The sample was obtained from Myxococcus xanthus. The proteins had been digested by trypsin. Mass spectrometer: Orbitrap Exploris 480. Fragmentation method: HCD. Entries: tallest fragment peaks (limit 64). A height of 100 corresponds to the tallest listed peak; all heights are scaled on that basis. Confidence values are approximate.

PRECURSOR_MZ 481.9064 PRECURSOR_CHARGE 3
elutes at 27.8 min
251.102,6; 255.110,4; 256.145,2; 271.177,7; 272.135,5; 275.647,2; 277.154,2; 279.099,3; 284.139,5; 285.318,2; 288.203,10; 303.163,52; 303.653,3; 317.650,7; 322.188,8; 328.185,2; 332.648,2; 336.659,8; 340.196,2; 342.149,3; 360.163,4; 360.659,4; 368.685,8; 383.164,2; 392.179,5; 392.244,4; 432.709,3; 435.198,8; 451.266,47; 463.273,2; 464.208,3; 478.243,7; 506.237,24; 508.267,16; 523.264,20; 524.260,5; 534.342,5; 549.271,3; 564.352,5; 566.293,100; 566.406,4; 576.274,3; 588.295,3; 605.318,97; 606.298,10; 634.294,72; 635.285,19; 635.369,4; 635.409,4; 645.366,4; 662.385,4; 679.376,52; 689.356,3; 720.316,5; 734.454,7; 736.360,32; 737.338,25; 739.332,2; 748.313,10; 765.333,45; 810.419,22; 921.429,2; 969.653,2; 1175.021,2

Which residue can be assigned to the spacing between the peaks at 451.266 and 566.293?
The residue mass of aspartate (D) is 115.027, which matches the gap of 115.027.

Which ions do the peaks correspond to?
y2 +LR 288.203 | y3 +Y 451.266 | y4 +D 566.293 | y5 +L 679.376 | y6 +M 810.419 | b2 +DR 272.135 | b3 +Y 435.198 | b4 +A 506.237 | b5 +Q 634.294 | b5^2+ 317.650 | b6 +M 765.333 | y2-NH3 271.177 | y4-NH3 549.271 | b2-NH3 255.110 | b6-NH3 748.313 | a4 478.243 | a5 606.298 | a6 737.338 | internal-DY-CO 251.102 | internal-YL 277.154 | internal-DY 279.099 | internal-LDY 392.179

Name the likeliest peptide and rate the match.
{"DRYAQMLDYLR": "firm"}

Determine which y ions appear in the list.
y2, y3, y4, y5 and y6.

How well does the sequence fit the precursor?
The calculated value is m/z 481.9065, and the resulting error is -0.2 ppm.

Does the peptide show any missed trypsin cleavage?
Yes, 1: after R2.